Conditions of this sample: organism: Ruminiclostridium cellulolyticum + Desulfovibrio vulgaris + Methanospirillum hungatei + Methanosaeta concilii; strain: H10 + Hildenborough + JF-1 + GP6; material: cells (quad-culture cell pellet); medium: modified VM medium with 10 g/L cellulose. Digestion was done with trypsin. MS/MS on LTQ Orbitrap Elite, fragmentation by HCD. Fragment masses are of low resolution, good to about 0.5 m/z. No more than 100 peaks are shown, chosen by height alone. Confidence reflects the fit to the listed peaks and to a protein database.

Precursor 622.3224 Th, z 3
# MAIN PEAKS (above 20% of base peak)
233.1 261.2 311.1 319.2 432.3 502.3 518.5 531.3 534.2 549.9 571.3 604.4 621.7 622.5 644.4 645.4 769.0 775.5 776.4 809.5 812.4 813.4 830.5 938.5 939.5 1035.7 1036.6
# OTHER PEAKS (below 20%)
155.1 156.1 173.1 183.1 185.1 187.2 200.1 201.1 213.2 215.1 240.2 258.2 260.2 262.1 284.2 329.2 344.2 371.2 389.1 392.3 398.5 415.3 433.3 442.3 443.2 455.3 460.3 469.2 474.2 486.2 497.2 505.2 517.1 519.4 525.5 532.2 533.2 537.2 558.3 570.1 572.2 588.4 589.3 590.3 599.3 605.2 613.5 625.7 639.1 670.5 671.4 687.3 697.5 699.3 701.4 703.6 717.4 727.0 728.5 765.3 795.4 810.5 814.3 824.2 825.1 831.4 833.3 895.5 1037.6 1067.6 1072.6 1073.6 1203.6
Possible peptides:
  EAQMEKIPYMLVIGDK (confidence 0.99)
Formula: C83H137N19O25S2
Precursor error: -1.1 ppm
Share of listed intensity explained: 53%
Backbone bonds with an ion: 12 of 15
From protein: Threonine--tRNA ligase (thrS, B8I1C9)
Residues: 592-607
Residues the ladder does not order: E1-A2, K6-I7, D15-K16
Fragment annotation: 183.1 b2-H2O; 201.1 b2; 262.1 y2; 311.1 b3-H2O; 319.2 y3; 329.2 b3; 415.3 y4-NH3; 432.3 y4; 433.3 y4 iso1; 442.3 b4-H2O; 460.3 b4; 518.5 y9(2+); 531.3 y5; 532.2 y5 iso1; 571.3 b5-H2O; 572.2 b5-H2O iso1; 589.3 b5; 639.1 y11(2+); 644.4 y6; 645.4 y6 iso1; 703.6 y12(2+); 717.4 b6 or b12(2+); 769.0 y13(2+); 775.5 y7; 776.4 y7 iso1; 812.4 b7-H2O; 830.5 b7; 831.4 b7 iso1; 938.5 y8; 939.5 y8 iso1; 1035.7 y9; 1036.6 y9 iso1; 1072.6 b9-H2O; 1073.6 b9-H2O iso1; 1203.6 b10-H2O